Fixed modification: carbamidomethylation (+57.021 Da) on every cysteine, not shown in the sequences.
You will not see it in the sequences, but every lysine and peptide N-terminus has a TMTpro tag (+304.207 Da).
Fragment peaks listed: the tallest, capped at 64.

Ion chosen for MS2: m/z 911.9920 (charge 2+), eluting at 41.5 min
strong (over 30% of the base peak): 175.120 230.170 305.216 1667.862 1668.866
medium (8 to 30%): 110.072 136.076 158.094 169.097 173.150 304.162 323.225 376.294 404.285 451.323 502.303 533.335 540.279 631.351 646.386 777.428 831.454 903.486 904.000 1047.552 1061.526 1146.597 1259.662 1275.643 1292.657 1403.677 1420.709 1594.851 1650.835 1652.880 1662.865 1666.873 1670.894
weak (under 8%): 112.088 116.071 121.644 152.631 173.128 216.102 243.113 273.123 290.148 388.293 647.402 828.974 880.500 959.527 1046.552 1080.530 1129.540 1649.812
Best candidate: VQNMSQSIEVLDR (confidence 0.99)
Formula: C70[13C]7H132N20[15N]2O26S
Intensity explained: 36%
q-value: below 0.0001
Species: Mus musculus
Peak annotations: immonium R-NH3 112.088; y1-NH3 158.094; y1 175.120; y2-NH3 273.123; y2 290.148; intact tag 305.216; a1 376.294; b1 404.285; y4 502.303; y5 631.351; b3 646.386; b4 777.428; y7 831.454; prec-NH3 2+ 903.486; y8 959.527; y9 1046.552; b7-H2O 1061.526

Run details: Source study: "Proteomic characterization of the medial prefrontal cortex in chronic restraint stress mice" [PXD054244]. The specimen is from Mus musculus. Experimental condition: material: medial prefrontal cortex. Digestion enzyme: trypsin. Acquisition was done on Orbitrap Fusion Lumos.